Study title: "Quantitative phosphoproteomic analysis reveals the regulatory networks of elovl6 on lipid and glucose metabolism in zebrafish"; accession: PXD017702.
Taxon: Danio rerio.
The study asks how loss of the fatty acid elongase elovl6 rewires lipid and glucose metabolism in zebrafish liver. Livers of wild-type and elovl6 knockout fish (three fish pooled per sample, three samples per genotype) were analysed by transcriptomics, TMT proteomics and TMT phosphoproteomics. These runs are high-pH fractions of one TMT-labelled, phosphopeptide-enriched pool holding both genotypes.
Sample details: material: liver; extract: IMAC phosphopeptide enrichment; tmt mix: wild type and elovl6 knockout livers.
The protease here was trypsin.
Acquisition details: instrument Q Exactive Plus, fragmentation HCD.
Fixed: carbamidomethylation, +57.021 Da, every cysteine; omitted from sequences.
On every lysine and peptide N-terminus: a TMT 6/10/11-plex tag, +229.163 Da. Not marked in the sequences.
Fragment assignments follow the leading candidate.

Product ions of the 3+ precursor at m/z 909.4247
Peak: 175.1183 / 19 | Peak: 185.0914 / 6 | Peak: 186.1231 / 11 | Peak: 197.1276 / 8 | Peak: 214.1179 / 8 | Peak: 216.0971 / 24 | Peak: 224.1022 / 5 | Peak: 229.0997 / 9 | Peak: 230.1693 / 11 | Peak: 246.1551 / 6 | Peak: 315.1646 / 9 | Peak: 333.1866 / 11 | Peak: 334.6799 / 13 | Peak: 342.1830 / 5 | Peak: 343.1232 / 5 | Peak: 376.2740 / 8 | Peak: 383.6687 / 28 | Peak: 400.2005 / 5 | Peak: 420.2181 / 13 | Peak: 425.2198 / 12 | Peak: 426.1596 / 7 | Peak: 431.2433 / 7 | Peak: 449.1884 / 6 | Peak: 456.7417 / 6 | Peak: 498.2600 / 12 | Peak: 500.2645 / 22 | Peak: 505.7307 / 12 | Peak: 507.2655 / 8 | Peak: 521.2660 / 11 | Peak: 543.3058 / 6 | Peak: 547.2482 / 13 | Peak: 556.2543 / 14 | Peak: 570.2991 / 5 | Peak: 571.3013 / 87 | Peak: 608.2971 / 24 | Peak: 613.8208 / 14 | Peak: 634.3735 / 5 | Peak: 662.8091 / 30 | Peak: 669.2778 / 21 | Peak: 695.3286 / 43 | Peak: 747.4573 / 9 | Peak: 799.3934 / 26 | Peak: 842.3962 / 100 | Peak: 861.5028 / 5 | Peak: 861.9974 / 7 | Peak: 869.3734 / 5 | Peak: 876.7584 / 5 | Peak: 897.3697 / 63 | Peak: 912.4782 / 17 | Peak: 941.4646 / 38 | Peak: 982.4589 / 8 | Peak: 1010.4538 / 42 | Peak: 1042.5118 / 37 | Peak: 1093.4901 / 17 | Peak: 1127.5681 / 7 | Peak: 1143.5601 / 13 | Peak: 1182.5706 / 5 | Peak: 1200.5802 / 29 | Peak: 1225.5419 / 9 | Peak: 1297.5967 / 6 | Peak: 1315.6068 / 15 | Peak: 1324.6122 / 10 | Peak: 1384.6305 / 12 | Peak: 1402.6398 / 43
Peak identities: y1 = 175.1183, y2 = 246.1551, y3 = 333.1866, y4 = 420.2181, y5 = 521.2660, y6 = 608.2971, y7 = 695.3286, y8 = 842.3962, y9 = 941.4646, y10 = 1042.5118, y11 = 1143.5601, y12 = 1200.5802, y13 = 1315.6068, y14 = 1402.6398, b2 = 431.2433, b4 = 669.2778, b6 = 897.3697, b7 = 1010.4538, b9 = 1225.5419, b10 = 1324.6122, y12-H2O = 1182.5706, y13-H2O = 1297.5967, y14-H2O = 1384.6305, b3-H3PO4 = 500.2645, b4-H3PO4 = 571.3013, b6-H3PO4 = 799.3934, b7-H3PO4 = 912.4782, b8-H2O = 1093.4901, b9-H3PO4 = 1127.5681, a6 = 869.3734, a7 = 982.4589, parent-H3PO4+++ = 876.7584, internal-NV-CO = 186.1231, internal-NV = 214.1179, internal-TN = 216.0971, internal-PM = 229.0997, internal-TNV = 315.1646, internal-PMI = 342.1830, tag ion = 230.1693
Sequence: SNS[Phospho]APMITNVSDGTTVFSSTSSAR
Estimated confidence: probable
Also possible: S[Phospho]NSAPMITNVSDGTTVFSSTSSAR [outside chance]
The doubt is over which residue is modified.
Monoisotopic mass: 2725.2469 Da | Explained intensity: 77% | Cleavages seen: 19 of 23 | Protein: P2R1A-PPP2R2A-interacting phosphatase regulator 1 (LOC101883815, A0A8M3AWQ6) | Position in protein: 18-41 | Species: Danio rerio | Observed mass: 2725.252 Da | Order not shown by the fragments: S1-N2, S3-A4, P5-M6, T8-N9